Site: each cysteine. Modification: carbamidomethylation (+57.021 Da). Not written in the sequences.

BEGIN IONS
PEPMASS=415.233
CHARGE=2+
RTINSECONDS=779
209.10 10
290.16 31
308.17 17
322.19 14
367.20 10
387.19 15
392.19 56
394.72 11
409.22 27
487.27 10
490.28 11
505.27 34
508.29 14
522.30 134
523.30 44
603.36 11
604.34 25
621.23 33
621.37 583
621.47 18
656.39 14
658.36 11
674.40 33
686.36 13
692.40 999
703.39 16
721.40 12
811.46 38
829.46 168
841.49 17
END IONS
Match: HAVLSFR
Conf.: 99%
Other possibilities: none close
Molecular formula: C38H60N12O9 | Calculated mass: 828.4606 Da | Matched intensity: 89% | From protein: Uncharacterized protein (PDIGIT_LOCUS12783, A0A9W4XT26) | Residues whose order the peaks leave open: F6-R7
Annotation:
209.10 b2
290.16 b3-H2O
308.17 b3
322.19 y2
392.19 y3-NH3
409.22 y3
490.28 b5-H2O
505.27 y4-NH3
508.29 b5
522.30 y4
603.36 y5-H2O
604.34 y5-NH3
621.37 y5
674.40 y6-H2O
692.40 y6
829.46 precursor

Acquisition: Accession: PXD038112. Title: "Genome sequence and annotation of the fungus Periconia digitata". Sample: Periconia digitata. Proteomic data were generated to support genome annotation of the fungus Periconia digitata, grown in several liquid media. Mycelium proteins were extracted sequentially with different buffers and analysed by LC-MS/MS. Conditions of this sample: strain: Y3 (CNCM I-4278); material: mycelium. The peptides come from proteins digested with trypsin. Analysis was carried out on timsTOF Pro.